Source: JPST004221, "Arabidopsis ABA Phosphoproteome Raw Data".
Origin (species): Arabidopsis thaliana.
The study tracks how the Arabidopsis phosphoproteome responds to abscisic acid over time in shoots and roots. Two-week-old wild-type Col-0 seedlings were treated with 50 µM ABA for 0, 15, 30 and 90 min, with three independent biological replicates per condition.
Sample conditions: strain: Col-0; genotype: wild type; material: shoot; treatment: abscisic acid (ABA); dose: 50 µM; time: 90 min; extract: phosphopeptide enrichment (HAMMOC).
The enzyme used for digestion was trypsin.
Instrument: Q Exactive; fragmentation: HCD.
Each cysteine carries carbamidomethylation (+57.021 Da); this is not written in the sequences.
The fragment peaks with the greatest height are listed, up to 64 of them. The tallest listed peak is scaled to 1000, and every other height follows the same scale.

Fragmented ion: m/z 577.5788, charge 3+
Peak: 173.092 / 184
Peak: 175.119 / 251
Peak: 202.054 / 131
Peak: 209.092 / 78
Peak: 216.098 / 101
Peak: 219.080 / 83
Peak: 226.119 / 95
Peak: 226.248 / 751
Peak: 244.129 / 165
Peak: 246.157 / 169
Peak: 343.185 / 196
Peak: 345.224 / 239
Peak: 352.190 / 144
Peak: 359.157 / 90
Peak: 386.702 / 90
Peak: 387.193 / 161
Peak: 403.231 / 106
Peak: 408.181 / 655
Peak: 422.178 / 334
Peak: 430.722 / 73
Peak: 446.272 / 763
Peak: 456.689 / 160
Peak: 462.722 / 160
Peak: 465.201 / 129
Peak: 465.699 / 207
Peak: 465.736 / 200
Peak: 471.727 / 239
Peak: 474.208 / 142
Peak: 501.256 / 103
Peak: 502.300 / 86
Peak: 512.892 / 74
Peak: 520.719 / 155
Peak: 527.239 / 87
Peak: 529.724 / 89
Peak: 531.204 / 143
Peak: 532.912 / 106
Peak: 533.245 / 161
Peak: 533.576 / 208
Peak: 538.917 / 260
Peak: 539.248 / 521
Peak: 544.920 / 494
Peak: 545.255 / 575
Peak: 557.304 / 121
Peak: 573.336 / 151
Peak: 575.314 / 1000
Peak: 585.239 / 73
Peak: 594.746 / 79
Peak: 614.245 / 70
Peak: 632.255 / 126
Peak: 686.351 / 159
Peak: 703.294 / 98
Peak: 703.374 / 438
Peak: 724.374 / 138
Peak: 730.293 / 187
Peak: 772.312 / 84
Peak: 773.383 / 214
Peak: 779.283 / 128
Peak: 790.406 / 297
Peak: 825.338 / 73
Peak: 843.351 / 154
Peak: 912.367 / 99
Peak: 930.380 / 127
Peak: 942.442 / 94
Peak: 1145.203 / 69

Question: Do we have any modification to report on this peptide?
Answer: Yes, the peptide has phosphorylation on S8.

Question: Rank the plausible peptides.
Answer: DKDGDTAS[Phospho]ASQETVAR
P(correct): 0.99

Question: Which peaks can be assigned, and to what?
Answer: 173.092 int(TA); 175.119 y1; 216.098 int(SQ); 226.119 b2-H2O; 244.129 b2; 246.157 y2; 343.185 y6-H2O++; 345.224 y3; 352.190 y6++; 359.157 b3; 386.702 y7-H2O++; 387.193 y7-NH3++; 422.178 b9-H3PO4++; 446.272 y4; 465.736 y9-H3PO4++; 501.256 y10-H3PO4++; 529.724 b11-H3PO4++; 531.204 b5; 544.920 precursor-H3PO4+++; 545.255 precursor-H3PO4+++ M+1; 557.304 y5-H2O; 575.314 y5; 614.245 b6-H2O; 632.255 b6; 686.351 y6-NH3; 703.294 b7; 703.374 y6; 772.312 b8-H3PO4; 773.383 y7-NH3; 790.406 y7; 843.351 b9-H3PO4; 930.380 b10-H3PO4